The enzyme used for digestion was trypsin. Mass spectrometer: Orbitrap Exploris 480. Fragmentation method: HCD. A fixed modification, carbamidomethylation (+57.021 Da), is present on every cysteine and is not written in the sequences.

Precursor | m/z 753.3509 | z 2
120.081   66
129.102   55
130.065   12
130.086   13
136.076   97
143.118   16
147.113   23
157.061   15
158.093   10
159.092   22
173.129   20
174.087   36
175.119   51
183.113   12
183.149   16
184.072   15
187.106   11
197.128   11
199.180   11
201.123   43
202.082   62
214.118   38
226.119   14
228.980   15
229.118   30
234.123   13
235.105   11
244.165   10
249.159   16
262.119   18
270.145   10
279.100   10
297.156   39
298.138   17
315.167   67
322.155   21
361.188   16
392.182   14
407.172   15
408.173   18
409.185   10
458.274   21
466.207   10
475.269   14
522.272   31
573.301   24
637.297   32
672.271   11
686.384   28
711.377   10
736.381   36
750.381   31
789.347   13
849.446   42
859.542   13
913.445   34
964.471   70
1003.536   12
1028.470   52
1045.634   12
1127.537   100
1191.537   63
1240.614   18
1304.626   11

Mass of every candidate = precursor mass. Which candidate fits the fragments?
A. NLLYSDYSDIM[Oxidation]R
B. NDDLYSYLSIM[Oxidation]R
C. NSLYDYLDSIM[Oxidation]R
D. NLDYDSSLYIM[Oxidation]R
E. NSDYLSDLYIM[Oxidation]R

The answer is C. Matching b and y ions: 3 for A, 3 for B, 11 for C, 3 for D and 6 for E.

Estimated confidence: 0.99
Peaks accounted for: 136.076 = imm(Y), 158.093 = y1-17, 174.087 = a2, 175.119 = y1, 184.072 = b2-18, 202.082 = b2, 297.156 = b3-18, 298.138 = b3-17, 315.167 = b3, 322.155 = y2, 392.182 = LYD internal, 458.274 = y4-64, 522.272 = y4, 573.301 = y5-64, 637.297 = y5, 686.384 = y6-64, 750.381 = y6, 849.446 = y7-64, 913.445 = y7, 964.471 = y8-64, 1028.470 = y8, 1127.537 = y9-64, 1191.537 = y9, 1240.614 = y10-64, 1304.626 = y10